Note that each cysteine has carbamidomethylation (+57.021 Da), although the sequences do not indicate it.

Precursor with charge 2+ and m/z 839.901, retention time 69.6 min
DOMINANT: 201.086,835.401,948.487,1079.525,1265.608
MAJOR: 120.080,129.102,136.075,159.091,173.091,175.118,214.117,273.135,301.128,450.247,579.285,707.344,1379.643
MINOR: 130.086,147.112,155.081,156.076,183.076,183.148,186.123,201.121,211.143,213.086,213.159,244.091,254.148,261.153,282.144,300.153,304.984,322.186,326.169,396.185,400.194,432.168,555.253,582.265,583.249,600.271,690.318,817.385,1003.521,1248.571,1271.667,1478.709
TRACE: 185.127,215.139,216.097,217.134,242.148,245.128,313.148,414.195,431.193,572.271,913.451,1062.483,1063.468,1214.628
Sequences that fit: {"EAVNWMLQQEQFR": "almost certain"}
Modified residues: none
Chemical formula: C74H111N21O22S
Matched intensity: 77%
Cleavages seen: 11 of 12
Protein match: E3 ubiquitin-protein ligase SHPRH (Shprh, Q7TPQ3)
Taxon: Mus musculus
Fragment ions: 1079.525 = y8 | 948.487 = y7 | 201.086 = b2 | 835.401 = y6 | 1265.608 = y9 | 175.118 = y1 | 1379.643 = y10 | 707.344 = y5 | 159.091 = immonium W | 173.091 = a2 | 120.080 = immonium F | 214.117 = internal VN | 579.285 = y4 | 450.247 = y3 | 273.135 = internal NW-28 | 301.128 = internal NW | 582.265 = b5-18 | 690.318 = y10^2 | 432.168 = internal NWM | 183.076 = b2-18 | 322.186 = y2 | 300.153 = b3 | 583.249 = b5-17 | 282.144 = b3-18 | 600.271 = b5 | 817.385 = y6-18 | 1248.571 = y9-17 | 396.185 = b4-18 | 400.194 = internal VNW | 186.123 = internal VN-28 | 1478.709 = y11 | 217.134 = internal ML-28 | 245.128 = internal ML | 414.195 = b4 | 242.148 = internal LQ

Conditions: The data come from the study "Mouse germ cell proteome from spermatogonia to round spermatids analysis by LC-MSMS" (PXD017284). The material is from Mus musculus. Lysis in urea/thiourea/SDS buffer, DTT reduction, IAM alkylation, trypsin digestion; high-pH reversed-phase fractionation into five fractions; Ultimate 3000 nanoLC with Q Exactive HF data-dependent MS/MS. The enzyme used for digestion was trypsin. These are HCD spectra acquired on Q Exactive HF.